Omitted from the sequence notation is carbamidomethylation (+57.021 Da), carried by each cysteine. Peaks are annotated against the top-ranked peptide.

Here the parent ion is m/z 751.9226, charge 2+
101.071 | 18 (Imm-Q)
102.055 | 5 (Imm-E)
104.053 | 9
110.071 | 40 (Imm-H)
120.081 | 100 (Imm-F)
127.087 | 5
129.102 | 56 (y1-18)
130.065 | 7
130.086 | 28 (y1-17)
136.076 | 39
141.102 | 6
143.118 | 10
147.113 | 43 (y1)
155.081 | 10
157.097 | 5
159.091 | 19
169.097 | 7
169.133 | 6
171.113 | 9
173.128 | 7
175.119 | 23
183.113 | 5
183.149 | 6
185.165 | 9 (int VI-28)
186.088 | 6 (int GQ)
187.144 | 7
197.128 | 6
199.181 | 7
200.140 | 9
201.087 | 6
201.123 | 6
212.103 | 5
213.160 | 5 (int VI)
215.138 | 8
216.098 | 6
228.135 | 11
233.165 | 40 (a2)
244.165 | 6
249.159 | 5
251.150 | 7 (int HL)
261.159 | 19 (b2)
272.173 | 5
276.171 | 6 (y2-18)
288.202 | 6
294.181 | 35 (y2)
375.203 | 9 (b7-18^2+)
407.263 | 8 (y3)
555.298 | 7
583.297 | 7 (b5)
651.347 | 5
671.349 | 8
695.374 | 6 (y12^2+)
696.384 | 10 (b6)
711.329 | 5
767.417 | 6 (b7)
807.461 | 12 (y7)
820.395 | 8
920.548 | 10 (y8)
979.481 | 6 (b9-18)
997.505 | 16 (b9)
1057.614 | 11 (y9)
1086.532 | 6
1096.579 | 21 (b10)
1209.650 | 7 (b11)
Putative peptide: LFGQHLATEVIFK
Confidence: 0.99
Molecular formula: C72H111N17O18
Calculated mass: 1501.8293 Da
Share of listed intensity explained: 64%
Bond coverage: 10 of 12
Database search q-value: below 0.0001
Protein: Torsin-1B (TOR1B, O14657)
Taxon: Homo sapiens
Neutral mass: 1501.831 Da
Residues the ladder does not order: G3-Q4, T8-E9

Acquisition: The origin of the sample is Homo sapiens. Recorded for this sample: strain: VCaP; material: prostate cancer cell line. Protease: trypsin. Fragmentation was carried out by HCD, with Q Exactive Plus as the instrument.